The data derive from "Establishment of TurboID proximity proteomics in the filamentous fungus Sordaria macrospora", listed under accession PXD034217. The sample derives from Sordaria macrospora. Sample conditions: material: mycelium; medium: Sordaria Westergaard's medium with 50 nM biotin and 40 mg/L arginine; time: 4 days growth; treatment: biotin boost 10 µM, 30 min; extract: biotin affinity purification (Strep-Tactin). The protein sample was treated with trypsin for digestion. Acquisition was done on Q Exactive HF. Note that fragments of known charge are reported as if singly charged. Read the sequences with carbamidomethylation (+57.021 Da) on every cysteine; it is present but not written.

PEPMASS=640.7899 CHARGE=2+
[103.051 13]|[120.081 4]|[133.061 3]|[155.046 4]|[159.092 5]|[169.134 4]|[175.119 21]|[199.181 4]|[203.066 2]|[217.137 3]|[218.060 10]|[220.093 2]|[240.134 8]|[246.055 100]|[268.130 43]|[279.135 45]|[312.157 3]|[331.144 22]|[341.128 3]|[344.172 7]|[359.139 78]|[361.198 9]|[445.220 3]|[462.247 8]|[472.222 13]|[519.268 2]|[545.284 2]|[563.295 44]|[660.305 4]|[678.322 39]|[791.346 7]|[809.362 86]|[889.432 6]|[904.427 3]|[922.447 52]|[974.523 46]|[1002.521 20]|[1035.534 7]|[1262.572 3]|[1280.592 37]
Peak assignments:
159.092 immonium W
175.119 y1
218.060 a2
246.055 b2
331.144 a3
341.128 b3-H2O
344.172 y2-NH3
359.139 b3
361.198 y2
445.220 y3-NH3
462.247 y3
472.222 b4
545.284 y4-H2O
563.295 y4
660.305 y5-H2O
678.322 y5
791.346 y6-H2O
809.362 y6
922.447 y7
1035.534 y8
Likeliest peptide: [+27.9949]-GCLLMDTTWR (prob. 90%)
Calculated mass: 1279.5689 Da
Precursor mass error: -2.9 ppm
Backbone bonds with an ion: 8 of 9
Source protein: Pyruvate carboxylase (SMACR_05967, A0A8S8ZUM7)
Residues: 535-544
Organism: Sordaria macrospora
Observed mass: 1279.565 Da
Residues the ladder does not order: G1-C2